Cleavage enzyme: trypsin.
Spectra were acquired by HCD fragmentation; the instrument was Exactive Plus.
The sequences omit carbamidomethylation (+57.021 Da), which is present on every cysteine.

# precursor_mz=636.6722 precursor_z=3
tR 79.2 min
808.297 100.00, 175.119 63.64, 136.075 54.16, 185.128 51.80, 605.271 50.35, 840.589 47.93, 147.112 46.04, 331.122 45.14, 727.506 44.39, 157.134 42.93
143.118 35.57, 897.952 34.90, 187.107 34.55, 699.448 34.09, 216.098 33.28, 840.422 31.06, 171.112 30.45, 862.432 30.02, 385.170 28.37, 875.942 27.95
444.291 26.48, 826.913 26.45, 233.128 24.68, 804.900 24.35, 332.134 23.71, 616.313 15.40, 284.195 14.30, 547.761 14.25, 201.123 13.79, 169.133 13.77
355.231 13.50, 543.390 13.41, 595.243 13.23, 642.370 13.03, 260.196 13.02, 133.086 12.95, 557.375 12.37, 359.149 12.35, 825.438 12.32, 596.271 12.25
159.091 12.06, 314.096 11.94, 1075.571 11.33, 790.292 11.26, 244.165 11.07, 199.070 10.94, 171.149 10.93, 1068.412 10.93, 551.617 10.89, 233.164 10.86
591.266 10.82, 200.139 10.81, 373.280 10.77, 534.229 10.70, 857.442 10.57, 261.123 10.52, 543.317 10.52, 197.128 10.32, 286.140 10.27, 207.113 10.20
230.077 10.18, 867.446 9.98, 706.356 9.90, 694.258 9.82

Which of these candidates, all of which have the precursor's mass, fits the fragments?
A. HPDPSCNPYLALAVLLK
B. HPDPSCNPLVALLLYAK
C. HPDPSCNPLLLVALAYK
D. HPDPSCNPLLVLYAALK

HPDPSCNPYLALAVLLK, candidate A.

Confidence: almost certain
Annotation: {"136.075": "imm Y", "147.112": "y1", "260.196": "y2", "284.195": "internal-LAV", "332.134": "b3-H2O", "355.231": "internal-ALAV", "373.280": "y3", "534.229": "b5", "543.390": "y5", "694.258": "b6", "727.506": "y7", "790.292": "b7-H2O", "808.297": "b7", "840.589": "y8", "1068.412": "b9"}